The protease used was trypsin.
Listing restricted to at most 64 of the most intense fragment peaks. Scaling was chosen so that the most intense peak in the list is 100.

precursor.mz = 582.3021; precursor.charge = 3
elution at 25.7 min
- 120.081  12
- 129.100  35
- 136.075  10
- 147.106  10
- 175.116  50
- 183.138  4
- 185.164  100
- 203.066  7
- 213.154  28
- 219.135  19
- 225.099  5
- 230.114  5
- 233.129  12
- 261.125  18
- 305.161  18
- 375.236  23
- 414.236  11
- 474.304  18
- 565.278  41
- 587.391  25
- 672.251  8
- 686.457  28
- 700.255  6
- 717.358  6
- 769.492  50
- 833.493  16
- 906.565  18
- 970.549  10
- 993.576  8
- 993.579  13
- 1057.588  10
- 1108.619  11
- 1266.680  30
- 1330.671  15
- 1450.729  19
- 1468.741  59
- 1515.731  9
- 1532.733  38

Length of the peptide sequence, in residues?
Length: 16 residues.

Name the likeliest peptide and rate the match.
LVSDGTDSHM(+15.99)VLVSLR [0.99]

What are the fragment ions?
- y1, 175.116
- y3, 375.236
- y4, 474.304
- y5, 587.391
- y6, 686.457
- y7, 833.493
- y8, 970.549
- y9, 1057.588
- y12, 1330.671
- y14, 1532.733
- y7-CH4SO, 769.492
- y9-CH4SO, 993.579
- y10-CH4SO, 1108.619
- y12-CH4SO, 1266.680
- y14-CH4SO, 1468.741
- y14-NH3, 1515.731
- a2, 185.164
- SD internal, 203.066
- SH internal, 225.099

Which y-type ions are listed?
y1, y3, y4, y5, y6, y7, y8, y9, y12 and y14.

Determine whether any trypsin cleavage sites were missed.
None were missed.

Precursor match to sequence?
+1.1 ppm, based on a calculated m/z of 582.3015.

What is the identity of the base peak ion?
For m/z 185.164, the assignment is a2: the first 2 residues (LV), charge 1+, minus CO.